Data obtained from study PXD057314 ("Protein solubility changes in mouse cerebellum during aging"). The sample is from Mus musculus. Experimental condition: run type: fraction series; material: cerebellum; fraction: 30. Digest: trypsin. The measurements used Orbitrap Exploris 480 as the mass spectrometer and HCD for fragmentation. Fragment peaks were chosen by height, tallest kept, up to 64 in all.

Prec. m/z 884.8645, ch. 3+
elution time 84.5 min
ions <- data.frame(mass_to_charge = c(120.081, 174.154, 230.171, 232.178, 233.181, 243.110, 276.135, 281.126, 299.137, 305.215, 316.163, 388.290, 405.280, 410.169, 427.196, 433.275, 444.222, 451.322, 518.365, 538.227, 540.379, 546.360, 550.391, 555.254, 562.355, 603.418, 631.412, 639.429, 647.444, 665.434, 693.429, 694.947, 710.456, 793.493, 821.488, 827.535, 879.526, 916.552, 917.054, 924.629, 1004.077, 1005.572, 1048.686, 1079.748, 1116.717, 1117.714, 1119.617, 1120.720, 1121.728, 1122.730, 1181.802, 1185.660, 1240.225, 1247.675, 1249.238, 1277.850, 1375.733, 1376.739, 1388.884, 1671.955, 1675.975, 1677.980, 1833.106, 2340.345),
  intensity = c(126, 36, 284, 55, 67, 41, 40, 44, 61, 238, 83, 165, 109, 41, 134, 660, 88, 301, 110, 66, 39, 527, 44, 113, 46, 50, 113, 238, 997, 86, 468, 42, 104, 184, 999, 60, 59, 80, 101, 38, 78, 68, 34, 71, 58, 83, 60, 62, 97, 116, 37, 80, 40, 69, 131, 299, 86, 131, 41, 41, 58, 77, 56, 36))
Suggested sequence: [+304.2071]-QIFQPSNQQPTK[+304.2071]PVK[+304.2071]
Confidence: 0.99
Competing matches: none found
PTMs: a TMTpro tag on the N-terminus, a TMTpro tag on K12 and a TMTpro tag on K15
Calculated mass: 2651.5581 Da
Precursor mass error: +5.1 ppm
Share of listed intensity explained: 75%
Cleavages seen: 12 of 14
Residues the ladder does not order: P5-S6, P10-T11
Peak assignments: 451.322 = y1+ | 550.391 = y2+ | 647.444 = y3+ | 1079.748 = y4+ | 540.379 = y4++ | 1277.850 = y6+ | 639.429 = y6++ | 916.552 = y11++ | 433.275 = b1+ | 546.360 = b2+ | 693.429 = b3+ | 821.488 = b4+ | 1005.572 = b6+ | 1119.617 = b7+ | 1247.675 = b8+ | 1375.733 = b9+ | 1388.884 = y7-NH3+ | 694.947 = y7-NH3++ | 405.280 = a1+ | 518.365 = a2+ | 665.434 = a3+ | 793.493 = a4+ | 243.110 = int NQ | 276.135 = int FQ | 281.126 = int PSN-H2O | 299.137 = int PSN | 427.196 = int QPSN | 555.254 = int PSNQQ | 631.412 = int PTK[+304.2071] | 827.535 = int PTK[+304.2071]PV | 120.081 = Imm-F | 305.215 = whole tag | 917.054 = y11++ isotope | 1376.739 = b9+ isotope